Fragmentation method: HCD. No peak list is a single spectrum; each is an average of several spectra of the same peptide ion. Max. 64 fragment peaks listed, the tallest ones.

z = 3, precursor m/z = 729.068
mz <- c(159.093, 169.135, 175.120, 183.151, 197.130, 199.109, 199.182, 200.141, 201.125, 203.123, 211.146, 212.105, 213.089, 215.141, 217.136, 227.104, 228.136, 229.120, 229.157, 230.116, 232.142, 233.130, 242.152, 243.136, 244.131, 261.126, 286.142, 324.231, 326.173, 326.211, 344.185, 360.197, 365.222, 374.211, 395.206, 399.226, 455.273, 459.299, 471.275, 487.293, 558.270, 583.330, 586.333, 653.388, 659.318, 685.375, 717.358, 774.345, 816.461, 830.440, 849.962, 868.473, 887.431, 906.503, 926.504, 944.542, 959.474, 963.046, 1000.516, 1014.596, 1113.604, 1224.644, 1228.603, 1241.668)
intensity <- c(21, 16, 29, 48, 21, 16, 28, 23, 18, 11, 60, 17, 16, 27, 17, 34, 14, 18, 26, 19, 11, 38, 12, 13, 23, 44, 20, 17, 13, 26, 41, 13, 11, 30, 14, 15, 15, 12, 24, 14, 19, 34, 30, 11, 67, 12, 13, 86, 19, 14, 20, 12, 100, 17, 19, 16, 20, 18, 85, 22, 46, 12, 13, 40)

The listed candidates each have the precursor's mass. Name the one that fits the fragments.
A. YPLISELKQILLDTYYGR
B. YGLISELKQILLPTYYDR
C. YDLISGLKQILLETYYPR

Choice A (YPLISELKQILLDTYYGR).

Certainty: 99%
Marked peaks:
175.120	y(1)
232.142	y(2)
395.206	y(3)
558.270	y(4)
659.318	y(5)
774.345	y(6)
887.431	y(7)
1000.516	y(8)
1113.604	y(9)
1241.668	y(10)
685.375	y(11)++
849.962	y(14)++
906.503	y(15)++
963.046	y(16)++
261.126	b(2)
374.211	b(3)
487.293	b(4)
816.461	b(7)
944.542	b(8)
1224.644	y(10)-NH3
233.130	a(2)
459.299	a(4)
183.151	int PL-CO
201.125	int IS
211.146	int PL
215.141	int EL-CO
229.120	int LD
242.152	int QI
243.136	int EL
324.231	int PLI
653.388	int PLISEL